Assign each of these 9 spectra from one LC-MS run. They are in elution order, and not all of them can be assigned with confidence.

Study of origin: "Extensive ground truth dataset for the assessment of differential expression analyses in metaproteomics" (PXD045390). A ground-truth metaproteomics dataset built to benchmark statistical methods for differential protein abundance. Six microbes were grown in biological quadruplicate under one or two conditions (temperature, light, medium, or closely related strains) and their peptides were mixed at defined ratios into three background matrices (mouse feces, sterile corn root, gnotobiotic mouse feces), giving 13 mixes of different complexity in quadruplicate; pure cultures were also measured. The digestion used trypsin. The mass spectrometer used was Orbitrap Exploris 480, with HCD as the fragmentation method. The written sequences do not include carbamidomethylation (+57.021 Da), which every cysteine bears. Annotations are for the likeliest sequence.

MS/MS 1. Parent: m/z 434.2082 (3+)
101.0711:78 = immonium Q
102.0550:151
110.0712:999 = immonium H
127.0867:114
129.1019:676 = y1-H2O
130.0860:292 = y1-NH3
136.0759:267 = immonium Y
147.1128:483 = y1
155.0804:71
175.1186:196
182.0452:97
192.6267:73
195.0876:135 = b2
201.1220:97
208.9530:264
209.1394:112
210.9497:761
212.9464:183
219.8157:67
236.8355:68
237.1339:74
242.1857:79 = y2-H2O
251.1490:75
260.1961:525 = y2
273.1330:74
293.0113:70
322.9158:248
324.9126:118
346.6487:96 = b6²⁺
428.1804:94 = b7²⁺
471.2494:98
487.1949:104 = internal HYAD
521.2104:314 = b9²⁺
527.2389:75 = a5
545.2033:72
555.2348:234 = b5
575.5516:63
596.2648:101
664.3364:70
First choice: HGTMQHYADIK 95%
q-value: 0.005

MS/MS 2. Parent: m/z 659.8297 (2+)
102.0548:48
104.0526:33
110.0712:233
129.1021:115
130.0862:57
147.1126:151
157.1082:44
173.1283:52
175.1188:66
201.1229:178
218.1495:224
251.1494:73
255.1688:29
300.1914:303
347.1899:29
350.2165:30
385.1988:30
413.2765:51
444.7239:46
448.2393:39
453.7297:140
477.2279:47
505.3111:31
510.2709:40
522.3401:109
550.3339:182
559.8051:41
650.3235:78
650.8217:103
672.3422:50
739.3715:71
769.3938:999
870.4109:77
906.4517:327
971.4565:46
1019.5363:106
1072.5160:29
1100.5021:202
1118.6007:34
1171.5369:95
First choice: unassigned
Several fragments fit a peptide of similar m/z: RPSPETAMTEAK (2+, m/z 659.33): y1 147.1126, y2 218.1495, y3 347.1899, y4 448.2393, b7 739.3715, b8 870.4109, b9 971.4565, b10 1100.5021, b11 1171.5369

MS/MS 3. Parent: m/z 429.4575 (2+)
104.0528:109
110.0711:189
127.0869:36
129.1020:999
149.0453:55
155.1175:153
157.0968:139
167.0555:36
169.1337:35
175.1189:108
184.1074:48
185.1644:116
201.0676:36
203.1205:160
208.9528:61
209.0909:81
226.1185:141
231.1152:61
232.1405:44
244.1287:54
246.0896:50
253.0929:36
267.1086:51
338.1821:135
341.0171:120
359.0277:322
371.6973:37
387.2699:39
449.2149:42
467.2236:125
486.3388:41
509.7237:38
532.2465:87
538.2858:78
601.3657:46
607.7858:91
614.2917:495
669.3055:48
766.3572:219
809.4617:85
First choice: no peptide assigned

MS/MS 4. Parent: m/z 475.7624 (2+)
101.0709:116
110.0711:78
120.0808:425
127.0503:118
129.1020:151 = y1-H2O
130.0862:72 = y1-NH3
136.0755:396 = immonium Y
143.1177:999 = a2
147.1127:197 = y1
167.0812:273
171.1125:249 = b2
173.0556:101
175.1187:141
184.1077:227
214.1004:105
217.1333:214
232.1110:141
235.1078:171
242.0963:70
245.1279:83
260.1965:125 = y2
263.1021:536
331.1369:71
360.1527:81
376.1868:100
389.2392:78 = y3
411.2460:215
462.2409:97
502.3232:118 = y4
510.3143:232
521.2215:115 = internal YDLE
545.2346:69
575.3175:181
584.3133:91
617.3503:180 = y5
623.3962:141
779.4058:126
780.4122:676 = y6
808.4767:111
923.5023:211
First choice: AVYDLELK 98%
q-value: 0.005
Another precursor seems to contribute: QMPFDGQIVHVR (3+, m/z 476.25): y1 175.1187, y3 411.2460, y4 510.3143, y5 623.3962, y7 808.4767, y8 923.5023

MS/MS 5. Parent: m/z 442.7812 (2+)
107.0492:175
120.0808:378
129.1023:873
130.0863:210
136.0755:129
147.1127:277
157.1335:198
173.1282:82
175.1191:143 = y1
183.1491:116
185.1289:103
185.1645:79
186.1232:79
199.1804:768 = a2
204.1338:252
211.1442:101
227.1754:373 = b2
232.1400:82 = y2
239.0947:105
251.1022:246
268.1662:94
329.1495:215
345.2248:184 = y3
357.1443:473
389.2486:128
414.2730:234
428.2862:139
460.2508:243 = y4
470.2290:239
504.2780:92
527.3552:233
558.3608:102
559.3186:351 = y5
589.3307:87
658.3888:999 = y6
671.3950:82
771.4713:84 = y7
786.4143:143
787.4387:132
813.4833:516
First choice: LIVVDLGR 99%
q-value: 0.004

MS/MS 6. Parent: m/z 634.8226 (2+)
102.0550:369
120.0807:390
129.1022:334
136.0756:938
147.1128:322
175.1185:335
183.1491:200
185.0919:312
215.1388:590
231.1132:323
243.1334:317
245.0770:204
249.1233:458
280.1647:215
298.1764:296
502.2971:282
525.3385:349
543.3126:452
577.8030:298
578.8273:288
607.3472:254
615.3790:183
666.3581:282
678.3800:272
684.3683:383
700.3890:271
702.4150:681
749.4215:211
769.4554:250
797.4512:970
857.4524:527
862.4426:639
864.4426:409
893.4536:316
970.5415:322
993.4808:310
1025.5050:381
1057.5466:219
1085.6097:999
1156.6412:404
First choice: unknown
Several fragments fit a peptide of similar m/z: ELYCSLLVDR (2+, m/z 634.32): y1 175.1185, b2 243.1334, y4 502.2971, y5 615.3790, y6 702.4150, y7 862.4426, y8 1025.5050

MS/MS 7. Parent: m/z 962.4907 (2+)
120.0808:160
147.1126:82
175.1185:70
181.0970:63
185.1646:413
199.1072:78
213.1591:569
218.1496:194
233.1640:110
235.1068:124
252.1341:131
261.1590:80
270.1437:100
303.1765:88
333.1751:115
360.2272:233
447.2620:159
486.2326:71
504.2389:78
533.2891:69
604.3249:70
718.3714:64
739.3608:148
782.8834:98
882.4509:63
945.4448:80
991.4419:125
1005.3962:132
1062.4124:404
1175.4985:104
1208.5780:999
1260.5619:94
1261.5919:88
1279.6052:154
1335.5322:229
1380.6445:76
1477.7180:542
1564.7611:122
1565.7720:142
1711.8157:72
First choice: none found

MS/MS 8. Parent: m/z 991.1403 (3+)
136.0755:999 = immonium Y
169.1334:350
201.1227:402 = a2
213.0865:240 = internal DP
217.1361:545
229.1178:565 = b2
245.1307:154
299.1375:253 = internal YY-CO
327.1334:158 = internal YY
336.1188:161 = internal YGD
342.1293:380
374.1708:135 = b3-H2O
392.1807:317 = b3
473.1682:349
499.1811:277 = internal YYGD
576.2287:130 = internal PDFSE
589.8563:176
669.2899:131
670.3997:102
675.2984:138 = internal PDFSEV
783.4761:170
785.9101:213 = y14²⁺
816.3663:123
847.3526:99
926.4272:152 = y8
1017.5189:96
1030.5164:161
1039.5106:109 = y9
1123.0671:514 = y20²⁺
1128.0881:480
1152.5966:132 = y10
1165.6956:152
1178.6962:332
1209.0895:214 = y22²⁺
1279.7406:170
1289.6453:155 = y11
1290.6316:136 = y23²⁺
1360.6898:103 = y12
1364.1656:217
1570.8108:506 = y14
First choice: EVYYGDPDFSEVPIAHLLSETYAAER 90%
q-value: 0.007

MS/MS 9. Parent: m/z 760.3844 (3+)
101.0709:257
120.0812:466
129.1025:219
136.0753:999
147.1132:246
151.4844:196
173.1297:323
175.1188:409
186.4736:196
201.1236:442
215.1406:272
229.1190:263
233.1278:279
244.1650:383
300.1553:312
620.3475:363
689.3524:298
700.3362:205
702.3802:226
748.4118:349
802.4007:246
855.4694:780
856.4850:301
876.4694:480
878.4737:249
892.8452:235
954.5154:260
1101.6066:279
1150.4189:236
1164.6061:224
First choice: no peptide assigned